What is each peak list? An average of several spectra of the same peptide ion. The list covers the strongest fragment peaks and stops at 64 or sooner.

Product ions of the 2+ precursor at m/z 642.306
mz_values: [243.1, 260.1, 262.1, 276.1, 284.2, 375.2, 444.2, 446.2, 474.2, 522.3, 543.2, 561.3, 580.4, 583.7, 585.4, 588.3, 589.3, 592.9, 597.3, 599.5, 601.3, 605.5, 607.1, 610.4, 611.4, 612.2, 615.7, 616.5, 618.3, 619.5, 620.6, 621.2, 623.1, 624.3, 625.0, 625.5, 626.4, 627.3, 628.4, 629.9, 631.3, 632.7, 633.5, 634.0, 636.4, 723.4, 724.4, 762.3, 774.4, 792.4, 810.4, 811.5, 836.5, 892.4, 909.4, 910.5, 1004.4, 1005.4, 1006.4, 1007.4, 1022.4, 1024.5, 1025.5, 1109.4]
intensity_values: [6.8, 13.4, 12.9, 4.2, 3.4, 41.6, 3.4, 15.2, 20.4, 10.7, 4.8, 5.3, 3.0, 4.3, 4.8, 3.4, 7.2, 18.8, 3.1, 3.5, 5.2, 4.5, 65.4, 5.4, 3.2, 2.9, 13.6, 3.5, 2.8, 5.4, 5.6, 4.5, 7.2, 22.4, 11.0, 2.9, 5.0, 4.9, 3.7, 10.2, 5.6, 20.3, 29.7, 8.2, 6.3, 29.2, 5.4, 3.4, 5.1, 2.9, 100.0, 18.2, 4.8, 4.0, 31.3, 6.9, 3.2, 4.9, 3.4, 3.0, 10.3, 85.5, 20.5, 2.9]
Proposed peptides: {"VC(+57.02)DVSSNFISR": 0.99}
Mods: carbamidomethylation on C2 | Protein's organism: Schizosaccharomyces pombe | Order not shown by the fragments: D3-V4
Annotated peaks:
260.1	b2
262.1	y2
375.2	y3
446.2	a4
474.2	b4
522.3	y4
543.2	b5-H2O
561.3	b5
592.9	y10^2
618.3	y5-H2O
633.5	precursor-H2O^2
636.4	y5
723.4	y6
724.4	y6 13C
762.3	b7
792.4	y7-H2O
810.4	y7
811.5	y7 13C
909.4	y8 or b8
1004.4	b9-H2O
1005.4	b9-NH3
1022.4	b9
1024.5	y9
1025.5	y9 13C
1109.4	b10

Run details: The sample was sourced from Schizosaccharomyces pombe. Fragmentation mode: CID. Fragments were measured at unit resolution, so match them within 0.5 m/z.